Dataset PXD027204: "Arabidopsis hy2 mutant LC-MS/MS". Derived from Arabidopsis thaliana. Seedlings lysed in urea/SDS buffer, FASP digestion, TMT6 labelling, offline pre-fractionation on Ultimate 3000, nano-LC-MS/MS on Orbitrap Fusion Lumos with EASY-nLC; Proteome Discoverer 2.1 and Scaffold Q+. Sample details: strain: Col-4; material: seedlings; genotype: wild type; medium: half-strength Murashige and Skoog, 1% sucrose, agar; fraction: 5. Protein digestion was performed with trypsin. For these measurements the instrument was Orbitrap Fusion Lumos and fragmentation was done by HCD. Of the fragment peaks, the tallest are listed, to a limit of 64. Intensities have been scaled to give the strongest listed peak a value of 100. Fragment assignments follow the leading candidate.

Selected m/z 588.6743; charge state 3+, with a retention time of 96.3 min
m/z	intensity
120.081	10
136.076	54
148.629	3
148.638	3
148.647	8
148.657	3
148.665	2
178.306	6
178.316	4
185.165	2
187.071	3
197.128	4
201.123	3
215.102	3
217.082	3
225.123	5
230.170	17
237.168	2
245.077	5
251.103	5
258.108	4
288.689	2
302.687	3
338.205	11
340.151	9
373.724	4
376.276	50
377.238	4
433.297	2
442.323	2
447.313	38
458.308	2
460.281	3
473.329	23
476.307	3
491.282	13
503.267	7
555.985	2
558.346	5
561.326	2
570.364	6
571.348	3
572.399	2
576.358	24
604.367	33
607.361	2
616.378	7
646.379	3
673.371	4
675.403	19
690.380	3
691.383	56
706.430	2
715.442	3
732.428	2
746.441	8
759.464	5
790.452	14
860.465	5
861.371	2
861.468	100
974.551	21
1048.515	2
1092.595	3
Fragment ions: {"b_6": 861.468, "y_4": 691.383, "y_1": 376.276, "y_2": 447.313, "b_3": 604.367, "y_3": 576.358, "b_7": 974.551, "b_4": 675.403, "cleaved tag": 230.170, "y_5": 790.452, "b_2": 491.282, "immonium F": 120.081, "b_5": 746.441, "int DE": 245.077, "y_3-H2O": 558.346, "b_1": 377.238, "y_4-H2O": 673.371, "int AAD": 258.108, "int VD": 215.102, "int AD": 187.071, "int DE-CO": 217.082}
Possible identities:
  [TMT6plex]-FNIAADLVDEAK[TMT6plex] 90%
Calculated monoisotopic mass: 1762.9871 Da | Precursor error: +7.9 ppm | Backbone bonds with an ion: 11 of 11 | Precursor neutral mass: 1763.001 Da